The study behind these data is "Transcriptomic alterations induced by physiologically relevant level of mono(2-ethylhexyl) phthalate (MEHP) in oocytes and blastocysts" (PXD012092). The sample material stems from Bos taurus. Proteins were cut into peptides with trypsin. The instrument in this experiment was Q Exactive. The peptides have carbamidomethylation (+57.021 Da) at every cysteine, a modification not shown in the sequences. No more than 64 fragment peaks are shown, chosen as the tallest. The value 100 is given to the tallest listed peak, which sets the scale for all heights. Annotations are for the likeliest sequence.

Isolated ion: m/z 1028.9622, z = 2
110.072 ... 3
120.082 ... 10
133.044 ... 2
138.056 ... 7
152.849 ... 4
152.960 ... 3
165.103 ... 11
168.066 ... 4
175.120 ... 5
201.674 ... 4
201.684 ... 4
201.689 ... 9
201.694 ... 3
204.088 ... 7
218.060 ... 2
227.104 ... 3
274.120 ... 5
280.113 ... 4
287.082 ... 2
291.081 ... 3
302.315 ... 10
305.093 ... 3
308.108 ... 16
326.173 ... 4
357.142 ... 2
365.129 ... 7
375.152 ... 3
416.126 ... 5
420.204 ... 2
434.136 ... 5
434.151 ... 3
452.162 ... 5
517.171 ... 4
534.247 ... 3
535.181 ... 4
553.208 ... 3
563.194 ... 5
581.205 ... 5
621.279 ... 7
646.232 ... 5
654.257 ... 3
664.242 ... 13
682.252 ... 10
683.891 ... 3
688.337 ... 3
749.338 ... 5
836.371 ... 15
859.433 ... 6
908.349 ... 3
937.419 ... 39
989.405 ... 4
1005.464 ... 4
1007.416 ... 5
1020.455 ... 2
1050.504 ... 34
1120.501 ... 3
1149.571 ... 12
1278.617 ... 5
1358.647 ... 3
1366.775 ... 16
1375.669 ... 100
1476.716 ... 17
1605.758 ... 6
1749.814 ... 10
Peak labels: 175.12 y(1) +R; 420.20 y(3) +NM; 534.25 y(4) +N; 621.28 y(5) +S; 749.34 y(6) +Q; 836.37 y(7) +S; 937.42 y(8) +T; 1050.50 y(9) +I; 1149.57 y(10) +V; 1278.62 y(11) +E; 1375.67 y(12) +P; 688.34 y(12)^2; 1476.72 y(13) +T; 1605.76 y(14) +E; 1749.81 y(16) +GS; 308.11 b(2) +FC; 365.13 b(3) +G; 452.16 b(4) +S; 581.21 b(5) +E; 682.25 b(6) +T; 908.35 b(8) +PE; 1007.42 b(9) +V; 1120.50 b(10) +I; 1358.65 y(12)-17; 434.15 b(4)-18; 563.19 b(5)-18; 664.24 b(6)-18; 989.41 b(9)-18; 280.11 a(2); 553.21 a(5); 654.26 a(6); 1020.46 p-17^2; 218.06 internal CG; 227.10 internal PE; 287.08 internal CGS-18; 305.09 internal CGS; 326.17 internal PEV; 375.15 internal GSET; 434.14 internal CGSE; 120.08 imm(F); 133.04 imm(C(cam))
Possible identities: {"FCGSETPEVITSQSNNMR": "99%"}
Molecular formula: C83H133N25O32S2
Mass error: +5.3 ppm
Bonds covered: 15 of 17
Taxon: Bos taurus
Order not fixed by the main ion series: F1-C2, N16-M17